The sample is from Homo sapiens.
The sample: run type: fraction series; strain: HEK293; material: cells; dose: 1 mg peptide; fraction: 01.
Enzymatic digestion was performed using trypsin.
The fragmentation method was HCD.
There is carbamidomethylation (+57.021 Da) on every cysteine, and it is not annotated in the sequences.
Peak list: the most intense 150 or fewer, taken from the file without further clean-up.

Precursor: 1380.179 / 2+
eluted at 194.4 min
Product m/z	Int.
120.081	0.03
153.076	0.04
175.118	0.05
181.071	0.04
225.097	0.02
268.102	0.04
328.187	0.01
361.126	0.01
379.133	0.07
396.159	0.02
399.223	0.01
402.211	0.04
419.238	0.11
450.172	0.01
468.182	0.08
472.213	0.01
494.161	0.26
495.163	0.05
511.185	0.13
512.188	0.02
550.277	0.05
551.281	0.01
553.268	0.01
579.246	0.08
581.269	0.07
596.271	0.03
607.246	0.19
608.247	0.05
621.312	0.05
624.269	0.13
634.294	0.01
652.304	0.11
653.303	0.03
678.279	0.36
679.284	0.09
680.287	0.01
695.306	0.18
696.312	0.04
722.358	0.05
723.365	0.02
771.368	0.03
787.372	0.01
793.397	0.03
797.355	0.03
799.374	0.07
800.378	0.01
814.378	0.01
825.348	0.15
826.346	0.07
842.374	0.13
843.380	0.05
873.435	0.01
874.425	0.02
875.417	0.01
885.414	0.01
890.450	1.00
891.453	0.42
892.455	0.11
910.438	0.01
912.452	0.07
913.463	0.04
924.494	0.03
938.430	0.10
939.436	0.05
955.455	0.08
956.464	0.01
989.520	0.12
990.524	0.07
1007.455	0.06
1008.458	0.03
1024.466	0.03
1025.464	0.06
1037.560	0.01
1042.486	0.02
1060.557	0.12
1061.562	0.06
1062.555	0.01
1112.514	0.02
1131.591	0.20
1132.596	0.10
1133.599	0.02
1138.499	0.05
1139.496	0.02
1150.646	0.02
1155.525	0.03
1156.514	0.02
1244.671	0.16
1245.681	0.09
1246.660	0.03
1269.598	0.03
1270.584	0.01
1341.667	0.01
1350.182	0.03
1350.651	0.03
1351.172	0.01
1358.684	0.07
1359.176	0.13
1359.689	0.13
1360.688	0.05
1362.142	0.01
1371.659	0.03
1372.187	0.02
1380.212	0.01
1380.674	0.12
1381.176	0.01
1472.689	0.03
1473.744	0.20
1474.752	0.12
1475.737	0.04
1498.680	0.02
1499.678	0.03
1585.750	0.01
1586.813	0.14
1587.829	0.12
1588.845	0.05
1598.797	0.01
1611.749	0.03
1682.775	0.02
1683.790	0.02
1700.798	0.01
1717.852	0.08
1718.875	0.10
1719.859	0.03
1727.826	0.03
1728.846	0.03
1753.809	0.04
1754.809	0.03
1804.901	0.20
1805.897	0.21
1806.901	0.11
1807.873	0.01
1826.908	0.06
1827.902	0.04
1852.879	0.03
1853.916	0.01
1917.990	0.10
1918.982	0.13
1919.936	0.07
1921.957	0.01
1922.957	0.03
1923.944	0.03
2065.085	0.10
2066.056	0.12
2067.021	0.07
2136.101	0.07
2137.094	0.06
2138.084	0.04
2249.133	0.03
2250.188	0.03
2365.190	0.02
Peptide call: (+43.01)-HSQDLAFLSMLNDIAAVPATAMPFR
Confidence: 0.99
Molecular formula: C122H191N33O36S2
Monoisotopic mass: 2758.3571 Da
Intensity explained: 73%
Backbone bonds with an ion: 22 of 24
Measured neutral mass: 2758.343 Da
Assigned peaks:
ion	m/z
imm F	120.08
a1+	153.08
y1+	175.12
b1+	181.07
b2+	268.10
b3-NH3+	379.13
b3+	396.16
y3-NH3+	402.21
y3+	419.24
b4-NH3+	494.16
b4-NH3+ isotope	495.16
b4+	511.19
b4+ isotope	512.19
y4+	550.28
y4+ isotope	551.28
a5+	596.27
b5-NH3+	607.25
b5-NH3+ isotope	608.25
y5+	621.31
b5+	624.27
b6-NH3+	678.28
b6-NH3+ isotope	679.28
b6-NH3+ 2nd isotope	680.29
b6+	695.31
b6+ isotope	696.31
y6+	722.36
y6+ isotope	723.37
y7+	793.40
a7+	814.38
b7-NH3+	825.35
b7-NH3+ isotope	826.35
b7+	842.37
b7+ isotope	843.38
y8-NH3+	873.44
y8+	890.45
y8+ isotope	891.45
y8+ 2nd isotope	892.46
b8-NH3+	938.43
b8-NH3+ isotope	939.44
b8+	955.46
b8+ isotope	956.46
y9+	989.52
y9+ isotope	990.52
b9-H2O+	1024.47
b9-NH3+	1025.46
b9+	1042.49
y10+	1060.56
y10+ isotope	1061.56
y11+	1131.59
y11+ isotope	1132.60
y11+ 2nd isotope	1133.60
b10-H2O+	1155.53
b10-NH3+	1156.51
y12+	1244.67
y12+ isotope	1245.68
b11-NH3+	1269.60
p-NH3++	1371.66
y14+	1473.74
y14+ isotope	1474.75
y15+	1586.81
y15+ isotope	1587.83
y15+ 2nd isotope	1588.85
b14-NH3+	1611.75
b15-NH3+	1682.78
b15-NH3+ isotope	1683.79
y16+	1717.85
b16-NH3+	1753.81
b16-NH3+ isotope	1754.81
y17+	1804.90
y17+ isotope	1805.90
y17+ 2nd isotope	1806.90
b17-NH3+	1852.88
y18+	1917.99
y18+ isotope	1918.98
y20+	2136.10
y20+ isotope	2137.09
y20+ 2nd isotope	2138.08